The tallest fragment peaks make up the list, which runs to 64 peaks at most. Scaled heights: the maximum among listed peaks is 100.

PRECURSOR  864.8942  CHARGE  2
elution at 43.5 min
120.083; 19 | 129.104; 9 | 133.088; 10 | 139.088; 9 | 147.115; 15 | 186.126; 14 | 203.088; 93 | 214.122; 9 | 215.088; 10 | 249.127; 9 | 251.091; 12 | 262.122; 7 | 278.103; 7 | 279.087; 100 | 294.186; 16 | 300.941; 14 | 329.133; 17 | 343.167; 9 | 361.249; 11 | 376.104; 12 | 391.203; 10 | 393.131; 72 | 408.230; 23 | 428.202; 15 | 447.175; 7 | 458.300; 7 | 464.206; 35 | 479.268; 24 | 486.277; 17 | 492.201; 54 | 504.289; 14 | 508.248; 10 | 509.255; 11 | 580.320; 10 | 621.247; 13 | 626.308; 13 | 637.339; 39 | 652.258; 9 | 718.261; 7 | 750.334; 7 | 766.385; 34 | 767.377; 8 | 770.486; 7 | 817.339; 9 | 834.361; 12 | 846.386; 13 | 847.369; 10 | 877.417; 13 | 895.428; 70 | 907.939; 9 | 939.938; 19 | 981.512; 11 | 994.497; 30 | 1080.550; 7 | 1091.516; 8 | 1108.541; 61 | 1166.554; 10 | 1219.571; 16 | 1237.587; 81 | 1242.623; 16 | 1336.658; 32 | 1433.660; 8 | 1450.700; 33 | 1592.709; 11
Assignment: M(+15.99)MNVENVEEGTANFK (confidence 55%); or MM(+15.99)NVENVEEGTANFK (confidence 45%)
Same sequence; the site is what is uncertain.
Observed mass: 1727.774 Da
Identified fragments for the leading candidate: 147.115 y1 +K, 294.186 y2 +F, 408.230 y3 +N, 479.268 y4 +A, 580.320 y5 +T, 637.339 y6 +G, 766.385 y7 +E, 895.428 y8 +E, 994.497 y9 +V, 1108.541 y10 +N, 1237.587 y11 +E, 1336.658 y12 +V, 1450.700 y13 +N, 279.087 b2 +M(+15.99)M, 393.131 b3 +N, 492.201 b4 +V, 621.247 b5 +E, 834.361 b7 +NV, 129.104 y1-H2O, 391.203 y3-NH3, 877.417 y8-H2O, 1091.516 y10-NH3, 1219.571 y11-H2O, 215.088 b2-CH4SO, 329.133 b3-CH4SO, 376.104 b3-NH3, 428.202 b4-CH4SO, 718.261 b6-NH3, 817.339 b7-NH3, 251.091 a2, 464.206 a4, 186.126 int. NV-CO, 214.122 int. NV, 262.122 int. NF, 343.167 int. NVE, 120.083 F immonium

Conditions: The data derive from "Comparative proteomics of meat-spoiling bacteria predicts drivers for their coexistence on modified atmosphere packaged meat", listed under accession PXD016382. Proteins were digested with trypsin. Acquisition details: instrument Q Exactive HF-X, fragmentation HCD.